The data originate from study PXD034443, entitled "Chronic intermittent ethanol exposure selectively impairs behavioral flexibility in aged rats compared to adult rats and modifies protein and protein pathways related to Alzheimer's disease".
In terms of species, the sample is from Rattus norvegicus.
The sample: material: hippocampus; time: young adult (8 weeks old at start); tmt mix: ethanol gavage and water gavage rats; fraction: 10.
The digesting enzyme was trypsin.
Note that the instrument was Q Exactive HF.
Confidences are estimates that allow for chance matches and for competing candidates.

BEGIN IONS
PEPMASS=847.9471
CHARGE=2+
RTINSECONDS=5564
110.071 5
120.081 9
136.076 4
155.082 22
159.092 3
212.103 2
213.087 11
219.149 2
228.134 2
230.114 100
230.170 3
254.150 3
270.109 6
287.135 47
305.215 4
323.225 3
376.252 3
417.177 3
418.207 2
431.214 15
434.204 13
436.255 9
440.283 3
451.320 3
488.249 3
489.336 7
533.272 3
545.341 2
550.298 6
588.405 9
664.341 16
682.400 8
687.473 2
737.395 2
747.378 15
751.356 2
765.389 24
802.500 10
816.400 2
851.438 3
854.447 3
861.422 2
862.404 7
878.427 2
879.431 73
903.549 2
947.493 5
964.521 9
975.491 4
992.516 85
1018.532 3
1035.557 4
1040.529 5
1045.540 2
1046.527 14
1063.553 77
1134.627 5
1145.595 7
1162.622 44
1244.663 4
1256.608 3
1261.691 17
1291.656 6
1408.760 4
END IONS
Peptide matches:
  (+304.21)-MNNTNLAVVFGPN (very high, 99%)
Molecular formula: C68[13C]7H120N18[15N]2O22S
Mass error: +0.8 ppm
Matched intensity: 84%
Bonds covered: 11 of 12
Specificity: one end was not made by the enzyme
Stretches of unproven order: P12-N13
Peak identities:
230.114 → y2
992.516 → b6
1063.553 → b7
879.431 → b5
287.135 → y3
1162.622 → b8
765.389 → b4
155.082 → int. GP
1261.691 → b9
664.341 → b3
747.378 → b4-18
1046.527 → b7-17
434.204 → y4
213.087 → y2-17
120.081 → immonium F
964.521 → a6
436.255 → b1
862.404 → b5-17
1145.595 → y11
550.298 → b2
270.109 → y3-17
1134.627 → a8
1035.557 → a7
305.215 → whole tag
975.491 → b6-17
1244.663 → b9-17
1408.760 → b10
533.272 → y5
851.438 → a5
417.177 → y4-17
737.395 → a4
861.422 → b5-18
1045.540 → b7-18
212.103 → y2-18
228.134 → int. NL